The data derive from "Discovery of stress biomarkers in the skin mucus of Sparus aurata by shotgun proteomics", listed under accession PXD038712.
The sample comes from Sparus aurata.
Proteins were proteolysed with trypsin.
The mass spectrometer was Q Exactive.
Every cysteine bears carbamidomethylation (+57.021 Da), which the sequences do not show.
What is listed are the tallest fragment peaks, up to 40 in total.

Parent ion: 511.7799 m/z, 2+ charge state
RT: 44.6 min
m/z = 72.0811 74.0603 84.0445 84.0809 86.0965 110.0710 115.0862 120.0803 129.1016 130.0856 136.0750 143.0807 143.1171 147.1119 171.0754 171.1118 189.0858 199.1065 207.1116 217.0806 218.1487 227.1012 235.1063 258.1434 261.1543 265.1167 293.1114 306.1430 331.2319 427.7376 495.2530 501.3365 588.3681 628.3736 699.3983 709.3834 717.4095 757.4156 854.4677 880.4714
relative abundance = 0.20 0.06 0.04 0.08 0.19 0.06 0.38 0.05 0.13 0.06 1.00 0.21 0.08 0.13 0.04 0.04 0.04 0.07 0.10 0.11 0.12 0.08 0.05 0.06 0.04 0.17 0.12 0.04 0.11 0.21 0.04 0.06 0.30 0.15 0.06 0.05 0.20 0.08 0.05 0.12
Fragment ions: immonium Y 136.0750, a2 115.0862, y6 588.3681, b2 143.0807, y7 717.4095, immonium L/I 86.0965, int YE-CO 265.1167, y1 147.1119, y1-H2O 129.1016, y8 880.4714, int YE 293.1114, y2 218.1487, y3 331.2319, int ES 217.0806, int AY-CO 207.1116, immonium K-NH3 84.0809, int GI-CO 143.1171, int SGI 258.1434, y5 501.3365, y7-H2O 699.3983, y1-NH3 130.0856, int AY 235.1063, immonium E-H2O 84.0445, b3 306.1430, int ES-CO 189.0858, int GI 171.1118
Suggested sequence: AAYESGILAK
ID confidence: high, 99%
Backbone bonds with an ion: 7 of 9
Source protein: acetyl-CoA C-acetyltransferase (ACAT1, A0A671W9A2)
Precursor neutral mass: 1021.545 Da
Stretches of unproven order: G6-I7